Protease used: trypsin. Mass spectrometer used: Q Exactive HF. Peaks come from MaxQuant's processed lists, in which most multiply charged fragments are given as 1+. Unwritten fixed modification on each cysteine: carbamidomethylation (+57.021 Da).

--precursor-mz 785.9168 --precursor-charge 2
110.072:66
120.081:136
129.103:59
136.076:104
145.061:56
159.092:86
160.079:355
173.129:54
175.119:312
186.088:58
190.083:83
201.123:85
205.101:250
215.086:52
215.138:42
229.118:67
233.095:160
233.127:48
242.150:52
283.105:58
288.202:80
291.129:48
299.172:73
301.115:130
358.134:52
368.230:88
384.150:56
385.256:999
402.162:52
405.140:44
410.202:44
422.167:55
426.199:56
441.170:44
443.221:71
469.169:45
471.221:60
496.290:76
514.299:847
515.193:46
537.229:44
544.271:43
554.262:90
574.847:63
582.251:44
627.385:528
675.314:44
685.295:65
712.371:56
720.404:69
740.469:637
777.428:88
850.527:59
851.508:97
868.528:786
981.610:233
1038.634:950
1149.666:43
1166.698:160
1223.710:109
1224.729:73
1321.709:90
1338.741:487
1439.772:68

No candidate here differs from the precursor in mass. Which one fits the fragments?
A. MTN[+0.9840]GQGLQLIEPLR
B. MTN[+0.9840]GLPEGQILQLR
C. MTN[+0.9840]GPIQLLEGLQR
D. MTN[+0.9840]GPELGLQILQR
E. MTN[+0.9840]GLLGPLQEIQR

Best fit: A
Counting the matched b and y ions gives 16 for A, 9 for B, 8 for C, 8 for D and 8 for E.

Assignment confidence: confident
Fragment matches: 385.256 y3, 1038.634 y9, 514.299 y4, 868.528 y7, 740.469 y6, 627.385 y5, 1338.741 y12, 175.119 y1, 205.101 a2, 981.610 y8, 233.095 b2, 1166.698 y10, 301.115 N[+0.9840]GQ internal, 1223.710 y11, 851.508 y7-NH3, 1321.709 y12-NH3, 368.230 y3-NH3, 288.202 y2, 496.290 y4-H2O, 299.172 QGL internal, 720.404 y13++, 1439.772 y13, 685.295 b7-H2O, 574.847 y10-H2O++, 850.527 y7-H2O, 186.088 GQ internal, 215.086 b2-H2O, 402.162 TN[+0.9840]GQ internal, 358.134 N[+0.9840]GQG internal, 242.150 LQ internal, 515.193 b5-H2O, 405.140 b4, 1149.666 y10-NH3